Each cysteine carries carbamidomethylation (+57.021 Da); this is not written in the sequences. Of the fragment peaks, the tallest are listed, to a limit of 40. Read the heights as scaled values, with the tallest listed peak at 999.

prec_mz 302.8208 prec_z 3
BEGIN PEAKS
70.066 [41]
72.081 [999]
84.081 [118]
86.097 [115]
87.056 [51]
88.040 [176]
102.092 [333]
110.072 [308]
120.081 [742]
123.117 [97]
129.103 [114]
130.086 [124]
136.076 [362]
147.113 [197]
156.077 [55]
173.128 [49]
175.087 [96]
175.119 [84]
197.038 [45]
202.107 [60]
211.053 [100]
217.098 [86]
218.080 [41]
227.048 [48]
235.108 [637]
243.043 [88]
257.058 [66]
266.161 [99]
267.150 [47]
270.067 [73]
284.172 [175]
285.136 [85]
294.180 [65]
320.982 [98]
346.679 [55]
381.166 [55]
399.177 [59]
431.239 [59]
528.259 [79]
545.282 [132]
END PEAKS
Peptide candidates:
* VDFNFHK [high]
Calculated mass: 905.4396 Da; Precursor mass error: +1.1 ppm; Neutral mass: 905.441 Da
What each peak is: 72.081 = imm(V), 84.081 = imm(K-NH3), 87.056 = imm(N), 88.040 = imm(D), 110.072 = imm(H), 120.081 = imm(F), 129.103 = y1-H2O, 130.086 = y1-NH3, 147.113 = y1, 266.161 = y2-H2O, 284.172 = y2, 285.136 = int(FH), 346.679 = y5++, 399.177 = int(NFH), 431.239 = y3, 528.259 = y4-NH3, 545.282 = y4

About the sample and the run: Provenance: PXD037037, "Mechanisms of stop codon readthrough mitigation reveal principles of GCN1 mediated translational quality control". Species in the dataset: Caenorhabditis elegans and Homo sapiens. Enzymatic digestion was performed using trypsin. Precursors were fragmented using HCD; instrument: Q Exactive HF.